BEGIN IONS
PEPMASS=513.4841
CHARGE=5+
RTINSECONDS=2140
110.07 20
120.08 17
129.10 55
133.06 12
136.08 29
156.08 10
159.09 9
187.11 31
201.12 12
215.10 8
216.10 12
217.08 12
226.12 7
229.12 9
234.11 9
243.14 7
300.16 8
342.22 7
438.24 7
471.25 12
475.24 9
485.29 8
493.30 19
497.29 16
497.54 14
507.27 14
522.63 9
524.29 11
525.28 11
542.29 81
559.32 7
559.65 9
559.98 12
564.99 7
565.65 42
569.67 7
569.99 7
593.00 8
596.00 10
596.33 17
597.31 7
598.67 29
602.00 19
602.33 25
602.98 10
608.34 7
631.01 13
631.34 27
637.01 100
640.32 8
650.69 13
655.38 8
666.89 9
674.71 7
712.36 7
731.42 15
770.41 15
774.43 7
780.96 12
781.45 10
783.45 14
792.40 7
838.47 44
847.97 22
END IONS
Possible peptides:
- NKVEAIDVEEAKRLHREALKQS - 0.90
Chemical formula: C109H187N35O36 | Calculated mass: 2562.3878 Da | Bonds covered: 9 of 21 | Protein: DNA replication licensing factor MCM4 (MCM4, P33991) | Organism: Homo sapiens | Measured neutral mass: 2562.384 Da | Order taken from the database: N1-K2, E10-K20, Q21-S22
Marked peaks: imm(H) 110.07, internal-DV-28 187.11, internal-VE-28 201.12, internal-DV 215.10, y2-18 216.10, y2-17 217.08, b2-17 226.12, internal-VE 229.12, y2 234.11, b2 243.14, internal-VEA 300.16, b3 342.22, b4 471.25, y13^3 522.63, b5-18 524.29, b5 542.29, y14^3 565.65, y15^3 598.67, y16^3 637.01, b6 655.38, y17^3 674.71, b7 770.41, y20^3 774.43, y13^2 783.45, y14^2 847.97

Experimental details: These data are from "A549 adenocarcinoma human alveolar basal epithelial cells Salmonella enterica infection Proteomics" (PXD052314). Organisms in this study: Escherichia coli and Homo sapiens. The study asks whether proteasome-derived peptides act as antimicrobial defense peptides and how proteasome composition changes during bacterial infection. A549 lung epithelial cells were infected with Salmonella enterica for 1 or 4 hours in triplicate and analysed by whole-cell shotgun proteomics, peptidomics of proteasome-derived peptides (MAPP) and proteasome pull-down proteomics. Experimental condition: strain: A549; material: cells. The peptides were not produced by a protease digestion step. MS instrument: Orbitrap Exploris 480 | fragmentation: HCD.